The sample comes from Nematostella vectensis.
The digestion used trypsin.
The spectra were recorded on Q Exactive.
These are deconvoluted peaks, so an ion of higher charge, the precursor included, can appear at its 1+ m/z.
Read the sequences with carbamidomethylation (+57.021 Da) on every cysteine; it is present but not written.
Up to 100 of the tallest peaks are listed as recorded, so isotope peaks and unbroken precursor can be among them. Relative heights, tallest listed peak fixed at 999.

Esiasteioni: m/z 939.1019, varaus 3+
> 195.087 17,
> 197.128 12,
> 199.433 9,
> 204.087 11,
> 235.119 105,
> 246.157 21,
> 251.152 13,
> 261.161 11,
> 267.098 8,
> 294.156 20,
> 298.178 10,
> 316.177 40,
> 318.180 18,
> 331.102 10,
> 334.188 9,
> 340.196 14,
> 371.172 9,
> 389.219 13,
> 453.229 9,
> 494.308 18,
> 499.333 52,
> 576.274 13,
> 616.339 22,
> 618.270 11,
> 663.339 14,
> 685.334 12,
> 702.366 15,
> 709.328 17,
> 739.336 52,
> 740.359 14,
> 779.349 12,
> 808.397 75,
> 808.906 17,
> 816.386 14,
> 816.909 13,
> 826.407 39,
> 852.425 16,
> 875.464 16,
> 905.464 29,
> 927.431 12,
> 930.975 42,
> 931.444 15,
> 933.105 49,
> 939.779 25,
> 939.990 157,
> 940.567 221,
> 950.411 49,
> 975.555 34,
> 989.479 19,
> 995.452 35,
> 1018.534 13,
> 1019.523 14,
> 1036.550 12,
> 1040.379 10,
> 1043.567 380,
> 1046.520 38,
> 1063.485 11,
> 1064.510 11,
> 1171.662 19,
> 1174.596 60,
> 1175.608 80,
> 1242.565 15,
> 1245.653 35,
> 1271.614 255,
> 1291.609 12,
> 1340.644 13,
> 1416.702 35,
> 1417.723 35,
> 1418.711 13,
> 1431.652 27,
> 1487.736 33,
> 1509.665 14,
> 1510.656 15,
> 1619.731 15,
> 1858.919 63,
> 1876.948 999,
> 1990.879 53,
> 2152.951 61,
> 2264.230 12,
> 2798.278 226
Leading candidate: HPVTLDYPICSTCPQGHIYNSEAR
Conf.: 0.99
Modified residues: only the fixed ones
Formula: C121H183N35O39S2
Monoisotopic mass: 2814.2854 Da
Share of listed intensity explained: 23%
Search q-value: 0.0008
From protein: Uncharacterized protein (NEMVEDRAFT_v1g202195, A7RU40)
Neutral mass: 2814.284 Da
Residues whose order the peaks leave open: H1-P2, T4-D6, P8-I9, S11-T12, P14-G16, N20-E22, A23-R24
What each peak is: b2 (235.119), y2 (246.157), int(PVT) (298.178), b3-H2O (316.177), b3 (334.188), int(PIC) (371.172), b8-H2O 2+ (453.229), y5 (576.274), b6 (663.339), y6 (739.336), b7-H2O (808.397), b7 (826.407), y7 (852.425), b8-H2O (905.464), prec-H2O 3+ (933.105), y8 (989.479), y17 2+ (995.452), b9-H2O (1018.534), b9 (1036.550), y11 (1271.614), y12 (1431.652), y14 (1619.731), y18 (2152.951)